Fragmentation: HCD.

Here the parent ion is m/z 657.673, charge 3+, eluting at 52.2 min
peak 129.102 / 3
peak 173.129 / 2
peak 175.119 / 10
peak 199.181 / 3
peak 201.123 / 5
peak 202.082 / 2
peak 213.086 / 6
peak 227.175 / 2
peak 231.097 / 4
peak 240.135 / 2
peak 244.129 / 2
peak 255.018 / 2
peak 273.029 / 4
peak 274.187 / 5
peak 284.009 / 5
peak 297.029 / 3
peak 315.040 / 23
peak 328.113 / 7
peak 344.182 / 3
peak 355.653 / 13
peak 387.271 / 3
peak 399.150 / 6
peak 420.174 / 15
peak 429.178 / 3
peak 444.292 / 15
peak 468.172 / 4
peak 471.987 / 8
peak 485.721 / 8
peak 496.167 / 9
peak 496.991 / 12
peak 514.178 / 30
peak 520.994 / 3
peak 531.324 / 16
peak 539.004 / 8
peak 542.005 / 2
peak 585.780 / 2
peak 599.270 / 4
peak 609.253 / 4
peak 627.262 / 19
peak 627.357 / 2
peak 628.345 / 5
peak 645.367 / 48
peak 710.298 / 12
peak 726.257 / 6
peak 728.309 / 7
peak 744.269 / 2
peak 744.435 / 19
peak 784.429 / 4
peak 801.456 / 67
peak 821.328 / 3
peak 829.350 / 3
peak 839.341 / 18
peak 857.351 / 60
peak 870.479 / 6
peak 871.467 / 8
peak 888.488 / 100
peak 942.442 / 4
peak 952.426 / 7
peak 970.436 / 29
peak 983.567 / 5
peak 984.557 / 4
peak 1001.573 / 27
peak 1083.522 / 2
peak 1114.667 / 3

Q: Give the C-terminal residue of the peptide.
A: Arginine [R].

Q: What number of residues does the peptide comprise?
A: Length: 19 residues.

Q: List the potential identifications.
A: PDDADITEILSGVNSGLVR
Probability: 0.99

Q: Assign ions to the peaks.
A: y1 at 175.119; y2 at 274.187; y3 at 387.271; y4 at 444.292; y5 at 531.324; y6 at 645.367; y7 at 744.435; y8 at 801.456; y9 at 888.488; y10 at 1001.573; b2 at 213.086; b3 at 328.113; b4 at 399.150; b5 at 514.178; b6 at 627.262; b7 at 728.309; b8 at 857.351; b9 at 970.436; b10 at 1083.522; y6-18 at 627.357; y6-17 at 628.345; y8-17 at 784.429; y9-18 at 870.479; y9-17 at 871.467; y10-18 at 983.567; b5-18 at 496.167; b6-18 at 609.253; b7-18 at 710.298; b8-18 at 839.341; b9-18 at 952.426; a6 at 599.270; a9 at 942.442; int LS-28 at 173.129; int IL-28 at 199.181; int LS at 201.123; int NS at 202.082; int IL at 227.175; int TE at 231.097; int SGV at 244.129; int ITE at 344.182

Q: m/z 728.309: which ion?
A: Identity of m/z 728.309: b7 - the first 7 residues (PDDADIT), charge 1+.

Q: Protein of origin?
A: Testis-specific serine kinase substrate (TSKS, Q9UJT2), residues 124 to 142.

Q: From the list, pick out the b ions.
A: b2, b3, b4, b5, b6, b7, b8, b9 and b10.

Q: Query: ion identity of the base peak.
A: What appears at m/z 888.488 is y9, namely the last 9 residues (SGVNSGLVR), charge 1+.